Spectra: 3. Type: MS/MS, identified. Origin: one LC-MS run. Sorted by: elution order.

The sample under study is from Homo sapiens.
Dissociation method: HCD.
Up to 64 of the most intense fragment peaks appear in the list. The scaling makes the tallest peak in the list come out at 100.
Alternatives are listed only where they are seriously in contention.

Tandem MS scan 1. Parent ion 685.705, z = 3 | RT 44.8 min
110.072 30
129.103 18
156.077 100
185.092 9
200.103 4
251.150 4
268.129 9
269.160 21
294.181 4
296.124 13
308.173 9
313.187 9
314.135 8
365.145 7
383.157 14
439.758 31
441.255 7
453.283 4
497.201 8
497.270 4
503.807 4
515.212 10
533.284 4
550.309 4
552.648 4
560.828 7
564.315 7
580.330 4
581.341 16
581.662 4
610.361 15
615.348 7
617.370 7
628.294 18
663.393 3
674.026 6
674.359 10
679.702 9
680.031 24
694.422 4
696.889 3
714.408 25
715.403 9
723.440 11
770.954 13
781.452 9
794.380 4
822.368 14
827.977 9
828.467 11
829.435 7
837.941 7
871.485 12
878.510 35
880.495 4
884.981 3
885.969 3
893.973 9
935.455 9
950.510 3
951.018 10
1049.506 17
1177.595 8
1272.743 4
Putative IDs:
- [-17.0265]-QTTSNLGHLNKPSIQALIH (confidence 0.99)
Fragment assignments:
156.077: y(1)
269.160: y(2)
453.283: y(4)
581.341: y(5)
694.422: y(6)
781.452: y(7)
878.510: y(8)
439.758: y(8)^2
503.807: y(9)^2
560.828: y(10)^2
617.370: y(11)^2
714.408: y(13)^2
770.954: y(14)^2
827.977: y(15)^2
871.485: y(16)^2
314.135: b(3)
515.212: b(5)
628.294: b(6)
822.368: b(8)
935.455: b(9)
1049.506: b(10)
1177.595: b(11)
893.973: b(17)^2
950.510: b(18)^2
251.150: y(2)-H2O
564.315: y(5)-NH3
296.124: b(3)-H2O
383.157: b(4)-H2O
497.201: b(5)-H2O
884.981: b(17)-H2O^2
185.092: a(2)
794.380: a(8)
679.702: precursor-H2O^3
680.031: precursor-NH3^3
200.103: internal QA
308.173: internal LGH
313.187: internal KPS
497.270: internal PSIQA
110.072: imm. H

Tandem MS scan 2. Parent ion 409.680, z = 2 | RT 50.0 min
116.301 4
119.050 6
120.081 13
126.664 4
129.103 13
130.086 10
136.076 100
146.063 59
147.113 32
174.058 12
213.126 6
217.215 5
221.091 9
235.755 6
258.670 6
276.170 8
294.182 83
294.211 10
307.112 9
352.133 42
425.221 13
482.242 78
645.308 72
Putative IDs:
- [+42.0106]-MYGMFK (confidence 0.90)
Fragment assignments:
147.113: y(1)
294.182: y(2)
425.221: y(3)
482.242: y(4)
645.308: y(5)
174.058: b(1)
129.103: y(1)-H2O
130.086: y(1)-NH3
276.170: y(2)-H2O
146.063: a(1)
221.091: internal YG
352.133: internal YGM
120.081: imm. F
136.076: imm. Y

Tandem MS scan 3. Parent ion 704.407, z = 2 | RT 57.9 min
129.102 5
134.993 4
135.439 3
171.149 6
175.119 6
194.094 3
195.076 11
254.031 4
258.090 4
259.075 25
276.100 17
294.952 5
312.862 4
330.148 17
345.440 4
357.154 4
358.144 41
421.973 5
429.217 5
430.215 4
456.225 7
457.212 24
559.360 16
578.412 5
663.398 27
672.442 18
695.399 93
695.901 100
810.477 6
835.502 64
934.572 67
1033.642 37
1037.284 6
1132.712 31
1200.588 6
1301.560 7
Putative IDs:
- QM[+15.9949]VVVYLASLIR (confidence 0.99)
Fragment assignments:
175.119: y(1)
559.360: y(5)
672.442: y(6)
835.502: y(7)
934.572: y(8)
1033.642: y(9)
1132.712: y(10)
276.100: b(2)
258.090: b(2)-H2O
259.075: b(2)-NH3
357.154: b(3)-H2O
358.144: b(3)-NH3
456.225: b(4)-H2O
457.212: b(4)-NH3
695.399: precursor-H2O^2
695.901: precursor-NH3^2